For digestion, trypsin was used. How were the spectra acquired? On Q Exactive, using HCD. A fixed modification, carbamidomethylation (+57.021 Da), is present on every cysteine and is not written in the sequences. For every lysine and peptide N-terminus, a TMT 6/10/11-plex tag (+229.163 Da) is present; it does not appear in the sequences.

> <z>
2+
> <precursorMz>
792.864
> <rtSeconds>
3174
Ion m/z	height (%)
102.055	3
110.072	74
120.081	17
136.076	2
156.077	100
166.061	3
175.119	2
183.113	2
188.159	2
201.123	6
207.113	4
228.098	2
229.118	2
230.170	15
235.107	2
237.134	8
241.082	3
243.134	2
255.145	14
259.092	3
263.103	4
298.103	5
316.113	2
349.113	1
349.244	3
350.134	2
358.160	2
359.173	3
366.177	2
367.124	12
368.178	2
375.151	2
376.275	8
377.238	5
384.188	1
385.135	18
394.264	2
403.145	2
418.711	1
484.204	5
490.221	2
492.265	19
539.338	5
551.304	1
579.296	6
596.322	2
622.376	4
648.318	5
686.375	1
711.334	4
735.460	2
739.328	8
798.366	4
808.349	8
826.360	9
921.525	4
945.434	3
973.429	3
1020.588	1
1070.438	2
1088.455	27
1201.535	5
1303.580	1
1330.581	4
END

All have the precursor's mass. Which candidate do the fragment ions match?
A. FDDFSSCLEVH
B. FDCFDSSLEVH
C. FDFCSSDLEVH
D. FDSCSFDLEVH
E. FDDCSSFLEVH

D; FDSCSFDLEVH.

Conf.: very strong, 99%
Assigned peaks:
102.055	imm. E
110.072	imm. H
120.081	imm. F
156.077	y1
201.123	DL-CO internal
207.113	SF-CO internal
229.118	DL internal
230.170	whole tag
235.107	SF internal
237.134	y2-H2O
243.134	LE internal
255.145	y2
263.103	FD internal
349.244	a1
350.134	SFD internal
358.160	DLE internal
366.177	y3-H2O
377.238	b1
384.188	y3
492.265	b2
551.304	a3
579.296	b3
711.334	a4
739.328	b4
798.366	a5
808.349	b5-H2O
826.360	b5
945.434	a6
973.429	b6
1070.438	b7-H2O
1088.455	b7
1201.535	b8
1330.581	b9